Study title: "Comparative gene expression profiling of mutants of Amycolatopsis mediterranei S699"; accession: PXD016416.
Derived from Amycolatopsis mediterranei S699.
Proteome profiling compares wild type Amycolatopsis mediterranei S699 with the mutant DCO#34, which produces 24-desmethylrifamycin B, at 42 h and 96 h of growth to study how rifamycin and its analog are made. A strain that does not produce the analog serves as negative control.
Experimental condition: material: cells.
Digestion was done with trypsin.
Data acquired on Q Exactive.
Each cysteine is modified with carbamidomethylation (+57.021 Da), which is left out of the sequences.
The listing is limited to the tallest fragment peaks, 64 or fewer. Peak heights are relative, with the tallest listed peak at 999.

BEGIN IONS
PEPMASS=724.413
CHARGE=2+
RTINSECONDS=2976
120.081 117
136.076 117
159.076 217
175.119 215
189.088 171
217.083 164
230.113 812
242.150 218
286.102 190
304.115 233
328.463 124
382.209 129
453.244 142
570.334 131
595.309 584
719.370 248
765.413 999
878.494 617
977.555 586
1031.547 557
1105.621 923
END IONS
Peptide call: TGAIGAVLGLPWHR, 99%
Mods: none | Formula: C67H106N20O16 | Calculated monoisotopic mass: 1446.8096 Da | Matched intensity: 73% | Backbone bonds with an ion: 8 of 13 | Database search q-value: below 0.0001 | From protein: Branched-chain amino acid ABC transporter ATPase (RAM_31495, A0A9R0UBE2) | Position in protein: 110-123 | Protein's organism: Amycolatopsis mediterranei
Assignments: y6 = 765.41; y10 = 1105.62; b3 = 230.11; y7 = 878.49; y8 = 977.56; y4 = 595.31; int GAI = 242.15; b2 = 159.08; y1 = 175.12; b6-H2O = 453.24; b5-H2O = 382.21